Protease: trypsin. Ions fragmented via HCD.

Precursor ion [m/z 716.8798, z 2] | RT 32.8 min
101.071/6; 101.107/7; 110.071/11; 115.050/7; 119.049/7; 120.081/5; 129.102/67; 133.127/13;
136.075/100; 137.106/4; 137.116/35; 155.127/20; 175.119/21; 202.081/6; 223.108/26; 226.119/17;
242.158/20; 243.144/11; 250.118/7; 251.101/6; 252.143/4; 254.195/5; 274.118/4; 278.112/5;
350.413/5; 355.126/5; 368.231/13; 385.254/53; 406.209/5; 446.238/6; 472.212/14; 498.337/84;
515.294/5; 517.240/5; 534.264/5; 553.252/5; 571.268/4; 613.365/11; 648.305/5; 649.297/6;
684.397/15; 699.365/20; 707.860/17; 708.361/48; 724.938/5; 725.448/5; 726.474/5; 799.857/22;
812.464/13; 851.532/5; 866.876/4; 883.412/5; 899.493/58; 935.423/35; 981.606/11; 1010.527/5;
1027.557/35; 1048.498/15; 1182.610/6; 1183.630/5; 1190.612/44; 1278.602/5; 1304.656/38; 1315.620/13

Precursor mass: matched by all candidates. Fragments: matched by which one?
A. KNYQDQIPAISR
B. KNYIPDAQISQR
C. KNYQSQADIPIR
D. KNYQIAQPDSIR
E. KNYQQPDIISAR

Select C (KNYQSQADIPIR). Number of matched b and y ions: 9 for A, 6 for B, 15 for C, 8 for D and 8 for E.

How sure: almost certain, 99%
Ion assignments: imm. Y at 136.075, y4 at 498.337, y8 at 899.493, y3 at 385.254, p-NH3^2 at 708.361, y10 at 1190.612, y11 at 1304.656, b8 at 935.423, y9 at 1027.557, y1 at 175.119, b2-NH3 at 226.119, y6 at 684.397, b9 at 1048.498, y3-NH3 at 368.231, y7 at 812.464, b2 at 243.144, y5 at 613.365, a1 at 101.107, internal NY-CO at 250.118, imm. Q at 101.071, b4 at 534.264, b3 at 406.209, b4-NH3 at 517.240, y9-NH3 at 1010.527, internal NY at 278.112